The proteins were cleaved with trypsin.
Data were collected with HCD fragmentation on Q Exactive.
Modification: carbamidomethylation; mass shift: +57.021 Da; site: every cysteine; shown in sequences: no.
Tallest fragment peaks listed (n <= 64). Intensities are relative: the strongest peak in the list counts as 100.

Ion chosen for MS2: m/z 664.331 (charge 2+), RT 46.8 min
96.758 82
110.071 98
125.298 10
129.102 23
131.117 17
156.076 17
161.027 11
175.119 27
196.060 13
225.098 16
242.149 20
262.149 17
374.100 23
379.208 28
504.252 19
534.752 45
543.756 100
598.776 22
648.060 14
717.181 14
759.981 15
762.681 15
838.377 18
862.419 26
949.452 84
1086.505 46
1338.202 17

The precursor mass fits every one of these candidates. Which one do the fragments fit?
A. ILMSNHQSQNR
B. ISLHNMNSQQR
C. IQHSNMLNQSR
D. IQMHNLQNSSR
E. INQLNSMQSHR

C, IQHSNMLNQSR. Matched b and y ions by option: 2 for A, 1 for B, 9 for C, 5 for D and 1 for E.

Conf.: 99%
Ions assigned: 110.071 is immonium H; 175.119 is y(1); 225.098 is int HS; 242.149 is b(2); 262.149 is y(2); 379.208 is b(3); 504.252 is y(4); 534.752 is y(9)-H2O++; 543.756 is y(9)++; 598.776 is y(10)-H2O++; 862.419 is y(7); 949.452 is y(8); 1086.505 is y(9)